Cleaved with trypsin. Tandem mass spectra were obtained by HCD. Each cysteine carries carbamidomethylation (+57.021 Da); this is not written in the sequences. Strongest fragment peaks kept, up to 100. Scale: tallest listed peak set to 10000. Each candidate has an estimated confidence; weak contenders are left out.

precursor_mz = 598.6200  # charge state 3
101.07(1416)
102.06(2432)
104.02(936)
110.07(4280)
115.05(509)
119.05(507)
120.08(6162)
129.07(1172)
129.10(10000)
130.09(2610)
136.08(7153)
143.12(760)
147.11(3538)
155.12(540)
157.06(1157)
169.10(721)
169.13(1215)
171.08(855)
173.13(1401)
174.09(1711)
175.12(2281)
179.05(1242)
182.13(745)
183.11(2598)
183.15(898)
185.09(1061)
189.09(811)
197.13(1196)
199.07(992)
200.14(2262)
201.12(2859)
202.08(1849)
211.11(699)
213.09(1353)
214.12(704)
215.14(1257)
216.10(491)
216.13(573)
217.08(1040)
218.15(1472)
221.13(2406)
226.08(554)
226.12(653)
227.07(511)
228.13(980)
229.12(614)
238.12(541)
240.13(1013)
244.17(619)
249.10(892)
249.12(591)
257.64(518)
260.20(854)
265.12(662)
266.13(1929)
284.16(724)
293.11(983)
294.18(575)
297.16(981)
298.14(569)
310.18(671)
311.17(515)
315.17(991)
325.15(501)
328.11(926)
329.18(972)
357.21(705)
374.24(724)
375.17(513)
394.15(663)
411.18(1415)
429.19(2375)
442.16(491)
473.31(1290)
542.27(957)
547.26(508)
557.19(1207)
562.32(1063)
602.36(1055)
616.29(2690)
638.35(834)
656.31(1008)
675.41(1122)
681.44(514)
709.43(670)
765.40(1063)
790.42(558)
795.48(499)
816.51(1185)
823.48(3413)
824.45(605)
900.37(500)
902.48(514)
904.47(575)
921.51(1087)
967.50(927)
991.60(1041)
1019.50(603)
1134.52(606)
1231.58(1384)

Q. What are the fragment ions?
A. 147.11 [y1]; 218.15 [y2]; 562.32 [y5]; 675.41 [y6]; 904.47 [y8]; 1019.50 [y9]; 1134.52 [y10]; 1231.58 [y11]; 616.29 [y11^2]; 202.08 [b2]; 315.17 [b3]; 129.10 [y1-H2O]; 130.09 [y1-NH3]; 200.14 [y2-H2O]; 201.12 [y2-NH3]; 329.18 [y3-H2O]; 297.16 [b3-H2O]; 298.14 [b3-NH3]; 174.09 [a2]; 328.11 [internal PDD]; 442.16 [internal PDDN]; 557.19 [internal PDDND]; 102.06 [immonium E]; 120.08 [immonium F]

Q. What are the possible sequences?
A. NSLTFPDDNDISKEAK 90%